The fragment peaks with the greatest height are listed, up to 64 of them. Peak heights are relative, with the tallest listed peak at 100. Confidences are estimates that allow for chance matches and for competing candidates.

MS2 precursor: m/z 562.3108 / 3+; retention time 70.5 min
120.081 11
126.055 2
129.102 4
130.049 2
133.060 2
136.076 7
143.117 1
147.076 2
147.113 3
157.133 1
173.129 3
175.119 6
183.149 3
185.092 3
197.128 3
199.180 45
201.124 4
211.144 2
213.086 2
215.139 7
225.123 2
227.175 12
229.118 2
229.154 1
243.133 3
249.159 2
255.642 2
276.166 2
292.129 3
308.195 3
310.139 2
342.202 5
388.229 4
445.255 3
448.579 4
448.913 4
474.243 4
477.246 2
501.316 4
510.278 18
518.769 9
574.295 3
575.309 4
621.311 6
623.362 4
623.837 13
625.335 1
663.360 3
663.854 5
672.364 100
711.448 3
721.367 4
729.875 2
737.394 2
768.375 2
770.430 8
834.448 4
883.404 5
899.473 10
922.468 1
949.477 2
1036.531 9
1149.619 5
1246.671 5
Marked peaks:
  175.119 y1
  276.166 y2
  510.278 y4
  255.642 y4^2
  623.362 y5
  770.430 y6
  899.473 y7
  1036.531 y8
  518.769 y8^2
  1149.619 y9
  575.309 y9^2
  1246.671 y10
  623.837 y10^2
  672.364 y11^2
  448.579 y11^3
  729.875 y12^2
  227.175 b2
  342.202 b3
  663.360 y11-18^2
  663.854 y11-17^2
  721.367 y12-17^2
  199.180 a2
  183.149 int(PL-28)
  185.092 int(DP-28)
  201.124 int(LD-28)
  211.144 int(PL)
  213.086 int(DP)
  229.118 int(LD)
  308.195 int(PPL)
  310.139 int(DPP)
  445.255 int(PPLH)
  477.246 int(PLHE)
  574.295 int(PPLHE)
  737.394 int(PLHEFL)
  120.081 immonium F
  448.913 y11^3 13C
Best candidate: LLDPPLHEFLPHTR
Probability: 99%
Modifications: none | Formula: C79H121N21O20 | Theoretical neutral mass: 1683.9097 Da | Mass error: +0.5 ppm | Backbone bonds with an ion: 11 of 13 | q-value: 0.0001 | Residues the ladder does not order: P11-H12

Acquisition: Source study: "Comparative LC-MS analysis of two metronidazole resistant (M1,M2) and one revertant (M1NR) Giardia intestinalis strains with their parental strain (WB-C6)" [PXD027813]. The sample was obtained from Giardia lamblia ATCC 50803. Recorded for this sample: material: trophozoite cells; medium: TYI-S-33; strain: WB-C6; genotype: parental, metronidazole sensitive. Proteins were proteolysed with trypsin. Which instrument and fragmentation? Q Exactive Plus and HCD.